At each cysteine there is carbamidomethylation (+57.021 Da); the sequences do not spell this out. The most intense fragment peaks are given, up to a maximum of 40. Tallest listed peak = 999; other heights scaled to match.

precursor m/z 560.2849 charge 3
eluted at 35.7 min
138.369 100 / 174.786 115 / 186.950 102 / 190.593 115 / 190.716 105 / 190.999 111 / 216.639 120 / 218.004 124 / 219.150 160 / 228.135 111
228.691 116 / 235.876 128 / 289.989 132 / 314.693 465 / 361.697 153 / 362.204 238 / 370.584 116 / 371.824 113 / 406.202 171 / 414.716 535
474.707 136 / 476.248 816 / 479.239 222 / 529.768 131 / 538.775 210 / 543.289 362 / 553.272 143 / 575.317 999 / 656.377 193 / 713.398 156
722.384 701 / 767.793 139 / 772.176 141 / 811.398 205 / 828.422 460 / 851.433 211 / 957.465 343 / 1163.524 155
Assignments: 362.20: y3 +NTK; 476.25: y4 +N; 575.32: y5 +V; 722.38: y6 +F; 361.70: y6++; 851.43: y7 +E; 543.29: b4; 656.38: b5 +L; 713.40: b6 +G; 828.42: b7 +D; 414.72: b7++; 957.47: b8 +E; 479.24: b8++; 811.40: b7-NH3; 406.20: b7-NH3++
Suggested sequence: KREELGDEFVNNTK - 99%
Modifications: none | Molecular formula: C71H115N21O26 | Precursor error: +0.4 ppm | Intensity explained: 64% | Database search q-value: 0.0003 | Organism: Plasmodium berghei | Measured neutral mass: 1677.833 Da | Order not shown by the fragments: K1-E4, N12-K14

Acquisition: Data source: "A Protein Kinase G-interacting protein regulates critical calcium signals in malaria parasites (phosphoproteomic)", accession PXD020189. Sample source (organism): Plasmodium berghei ANKA. Conditions of this sample: strain: ANKA. The proteins were cleaved with trypsin. Acquisition was done on Orbitrap Fusion Lumos.